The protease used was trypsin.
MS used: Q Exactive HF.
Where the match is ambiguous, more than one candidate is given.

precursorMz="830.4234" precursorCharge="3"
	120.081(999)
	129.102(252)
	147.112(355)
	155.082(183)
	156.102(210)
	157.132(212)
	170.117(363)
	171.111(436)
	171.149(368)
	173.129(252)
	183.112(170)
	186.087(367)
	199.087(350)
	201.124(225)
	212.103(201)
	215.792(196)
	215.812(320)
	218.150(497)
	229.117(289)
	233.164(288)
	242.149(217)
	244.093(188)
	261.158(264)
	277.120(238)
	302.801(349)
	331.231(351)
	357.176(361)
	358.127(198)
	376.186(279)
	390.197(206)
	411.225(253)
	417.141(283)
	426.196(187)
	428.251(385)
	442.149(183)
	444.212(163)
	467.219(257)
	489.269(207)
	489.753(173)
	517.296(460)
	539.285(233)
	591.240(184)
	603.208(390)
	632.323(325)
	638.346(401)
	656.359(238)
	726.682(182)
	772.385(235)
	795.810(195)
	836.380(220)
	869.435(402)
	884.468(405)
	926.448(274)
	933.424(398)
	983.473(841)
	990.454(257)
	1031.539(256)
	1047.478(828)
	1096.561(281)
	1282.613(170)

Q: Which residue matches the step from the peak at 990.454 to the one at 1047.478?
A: Here the gap is 57.024, a match for glycine (G) with its residue mass of 57.021.

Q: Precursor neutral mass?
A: That works out to 2488.248 Da: (m/z − 1.00728) × 3.

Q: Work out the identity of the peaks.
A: 147.11 -> y1 +K, 218.15 -> y2 +A, 331.23 -> y3 +I, 517.30 -> y5 +AD, 632.32 -> y6 +D, 836.38 -> y8 +GM[Oxidation], 933.42 -> y9 +P, 467.22 -> y9(2+), 990.45 -> y10 +G, 1047.48 -> y11 +G, 171.11 -> b2 +LG, 242.15 -> b3 +A, 357.18 -> b4 +D, 656.36 -> b7 +VTV, 884.47 -> b9 +VE, 1031.54 -> b10 +F, 129.10 -> y1-H2O, 201.12 -> y2-NH3, 428.25 -> y4-H2O, 772.39 -> y8-CH4SO, 869.44 -> y9-CH4SO, 926.45 -> y10-CH4SO, 983.47 -> y11-CH4SO, 1096.56 -> y12-CH4SO, 539.29 -> b6-H2O, 638.35 -> b7-H2O, 155.08 -> int. GP, 186.09 -> int. GQ, 212.10 -> int. GGP, 229.12 -> int. VE, 233.16 -> int. FL-CO, 244.09 -> int. GAD, 261.16 -> int. FL, 277.12 -> int. EF, 376.19 -> int. VEF, 417.14 -> int. PGM[Oxidation]D, 489.27 -> int. VEFL, 603.21 -> int. PGM[Oxidation]DAD, 120.08 -> imm F

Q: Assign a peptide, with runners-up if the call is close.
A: LGADVTVVEFLGQIGGPGM[Oxidation]DADIAK
Match confidence: near certain